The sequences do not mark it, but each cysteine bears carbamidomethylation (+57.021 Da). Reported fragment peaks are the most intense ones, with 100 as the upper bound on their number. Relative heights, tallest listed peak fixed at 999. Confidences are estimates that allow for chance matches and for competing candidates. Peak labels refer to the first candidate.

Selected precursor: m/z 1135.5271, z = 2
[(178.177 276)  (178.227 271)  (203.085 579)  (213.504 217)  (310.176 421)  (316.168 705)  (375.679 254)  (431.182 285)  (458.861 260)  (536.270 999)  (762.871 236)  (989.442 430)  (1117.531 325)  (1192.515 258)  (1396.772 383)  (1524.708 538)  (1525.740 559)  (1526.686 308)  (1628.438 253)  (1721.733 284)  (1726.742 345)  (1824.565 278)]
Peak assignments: {"310.176": "y2 +YK", "536.270": "y4 +PE", "1524.708": "y12", "762.871": "y12 2+", "203.085": "b2 +MA", "316.168": "b3 +I"}
Best hit: MAIVESDPEEENYKVPEYK
Chance of being right: 90%
Elemental formula: C100H152N22O36S; Source protein: Intermembrane lipid transfer protein VPS13A (VPS13A, Q96RL7); Taxon: Homo sapiens; Precursor neutral mass: 2269.040 Da; Residues the ladder does not order: M1-A2, V4-D7, P8-V15, P16-E17, Y18-K19

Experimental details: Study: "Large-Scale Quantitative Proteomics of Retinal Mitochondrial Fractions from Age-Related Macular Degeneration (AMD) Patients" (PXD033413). The sample was prepared from Homo sapiens. Digestion: trypsin. Instrument of acquisition: Orbitrap Fusion Lumos.